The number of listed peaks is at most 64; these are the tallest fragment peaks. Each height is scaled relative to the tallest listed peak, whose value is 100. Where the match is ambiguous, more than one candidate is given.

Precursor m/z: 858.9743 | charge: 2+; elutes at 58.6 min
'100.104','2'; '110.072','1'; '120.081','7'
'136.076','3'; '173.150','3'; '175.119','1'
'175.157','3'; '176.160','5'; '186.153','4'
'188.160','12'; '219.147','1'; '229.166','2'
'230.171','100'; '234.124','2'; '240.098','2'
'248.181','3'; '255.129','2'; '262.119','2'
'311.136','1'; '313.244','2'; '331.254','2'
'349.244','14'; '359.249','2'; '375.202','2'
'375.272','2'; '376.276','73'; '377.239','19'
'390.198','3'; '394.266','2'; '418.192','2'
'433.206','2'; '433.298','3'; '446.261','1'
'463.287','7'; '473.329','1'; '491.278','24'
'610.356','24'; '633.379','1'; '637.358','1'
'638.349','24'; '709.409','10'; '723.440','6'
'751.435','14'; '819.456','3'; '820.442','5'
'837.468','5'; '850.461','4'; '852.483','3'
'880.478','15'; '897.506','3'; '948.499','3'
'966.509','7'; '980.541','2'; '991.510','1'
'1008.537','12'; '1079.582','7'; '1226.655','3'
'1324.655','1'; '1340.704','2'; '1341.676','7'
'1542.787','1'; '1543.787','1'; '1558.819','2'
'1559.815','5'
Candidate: (tmt)-FNFLEQAFDK(tmt) - 0.99
Calculated monoisotopic mass: 1715.9289 Da | Precursor mass error: +3.0 ppm | Cleavages seen: 8 of 9 | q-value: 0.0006
Peaks accounted for:
  230.171 whole tag
  376.276 y1
  610.356 a3
  491.278 b2
  638.349 b3
  377.239 b1
  880.478 b5
  751.435 b4
  349.244 a1
  1008.537 b6
  709.409 y4
  1079.582 b7
  966.509 y6
  463.287 a2
  120.081 imm. F
  1341.676 b9
  723.440 a4
  820.442 y5-17
  837.468 y5
  850.461 parent-17(2+)
  852.483 a5
  819.456 y5-18
  948.499 y6-18
  1340.704 y9
  359.249 y1-17
  262.119 NF internal
  980.541 a6
  234.124 NF-28 internal
  375.202 NFL internal
  991.510 b6-17

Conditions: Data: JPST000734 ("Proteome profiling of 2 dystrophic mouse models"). Sample species: Mus musculus. Conditions of this sample: strain: C57BL/6 background; material: tibialis anterior muscle; health: mixed: healthy and Duchenne muscular dystrophy models; time: 16 weeks of age; multiplexed genotypes: wild type, mdx, mdx52 (3 mice each); fraction: IEF fraction 45. Enzyme: trypsin. For these measurements the instrument was Q Exactive and fragmentation was done by HCD.